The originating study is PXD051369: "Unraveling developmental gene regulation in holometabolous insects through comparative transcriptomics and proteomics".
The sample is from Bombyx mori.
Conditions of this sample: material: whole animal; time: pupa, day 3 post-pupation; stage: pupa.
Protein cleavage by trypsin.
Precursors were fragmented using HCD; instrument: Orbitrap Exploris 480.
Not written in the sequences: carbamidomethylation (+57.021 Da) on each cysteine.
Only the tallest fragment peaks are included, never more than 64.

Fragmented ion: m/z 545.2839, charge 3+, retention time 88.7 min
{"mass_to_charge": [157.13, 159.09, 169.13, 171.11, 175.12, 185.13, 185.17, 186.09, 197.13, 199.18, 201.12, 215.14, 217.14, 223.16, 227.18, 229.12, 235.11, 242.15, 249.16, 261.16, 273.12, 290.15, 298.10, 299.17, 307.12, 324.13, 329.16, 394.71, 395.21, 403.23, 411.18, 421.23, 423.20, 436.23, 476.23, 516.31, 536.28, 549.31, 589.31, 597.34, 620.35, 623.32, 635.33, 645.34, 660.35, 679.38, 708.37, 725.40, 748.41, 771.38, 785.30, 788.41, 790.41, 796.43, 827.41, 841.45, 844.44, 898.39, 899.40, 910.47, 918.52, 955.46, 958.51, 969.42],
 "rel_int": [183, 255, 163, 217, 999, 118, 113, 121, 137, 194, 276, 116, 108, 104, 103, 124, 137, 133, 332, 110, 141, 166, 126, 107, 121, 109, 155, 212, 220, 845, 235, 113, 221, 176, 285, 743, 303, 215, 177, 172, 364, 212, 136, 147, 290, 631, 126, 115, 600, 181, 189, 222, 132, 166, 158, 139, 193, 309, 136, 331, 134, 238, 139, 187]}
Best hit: VDAHLSFGQYIIDR
Assignment confidence: almost certain
Modifications: none | Formula: C74H112N20O22 | Calculated mass: 1632.8260 Da | Share of listed intensity explained: 36% | Bond coverage: 9 of 13 | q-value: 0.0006 | Protein: Luciferin 4-monooxygenase (A0A8R2R4D2) | Taxon: Bombyx mori | Precursor neutral mass: 1632.830 Da
Annotation:
* 175.12 = y1
* 273.12 = y2-17
* 290.15 = y2
* 324.13 = internal DAH
* 395.21 = a4
* 403.23 = y3
* 423.20 = b4
* 516.31 = y4
* 536.28 = b5
* 623.32 = b6
* 679.38 = y5
* 790.41 = y6-17
* 827.41 = b8
* 955.46 = b9